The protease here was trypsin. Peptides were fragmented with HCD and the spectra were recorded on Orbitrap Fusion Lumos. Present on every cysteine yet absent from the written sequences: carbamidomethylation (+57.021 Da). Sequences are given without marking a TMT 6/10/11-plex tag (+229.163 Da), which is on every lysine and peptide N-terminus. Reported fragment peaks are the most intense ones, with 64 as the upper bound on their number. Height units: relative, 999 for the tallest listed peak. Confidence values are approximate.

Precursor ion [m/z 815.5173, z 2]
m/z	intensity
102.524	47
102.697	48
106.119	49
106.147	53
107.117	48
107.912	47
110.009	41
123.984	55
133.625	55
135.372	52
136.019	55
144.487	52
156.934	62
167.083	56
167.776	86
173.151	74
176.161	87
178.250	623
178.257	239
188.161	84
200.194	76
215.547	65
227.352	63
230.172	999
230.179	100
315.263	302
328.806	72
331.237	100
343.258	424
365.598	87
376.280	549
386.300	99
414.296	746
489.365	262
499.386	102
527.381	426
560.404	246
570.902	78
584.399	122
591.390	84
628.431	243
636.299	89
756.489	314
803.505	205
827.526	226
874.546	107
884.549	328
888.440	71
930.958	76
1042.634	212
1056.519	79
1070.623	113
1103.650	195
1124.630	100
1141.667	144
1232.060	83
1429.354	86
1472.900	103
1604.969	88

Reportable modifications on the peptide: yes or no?
The answer is no.

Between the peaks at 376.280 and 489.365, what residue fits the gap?
Between the peaks lies a gap of 113.085, matching leucine or isoleucine (L/I), for which the residue mass is 113.084.

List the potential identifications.
LAITQAGWAIK, probability 99%

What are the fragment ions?
mz,ion
230.172,whole tag
315.263,a1+
343.258,b1+
376.280,y1+
386.300,a2+
414.296,b2+
489.365,y2+
499.386,a3+
527.381,b3+
560.404,y3+
628.431,b4+
756.489,b5+
803.505,y5+
827.526,b6+
874.546,y6+
884.549,b7+
1042.634,a8+
1070.623,b8+
1103.650,y8+
1124.630,b9-NH3+
1141.667,b9+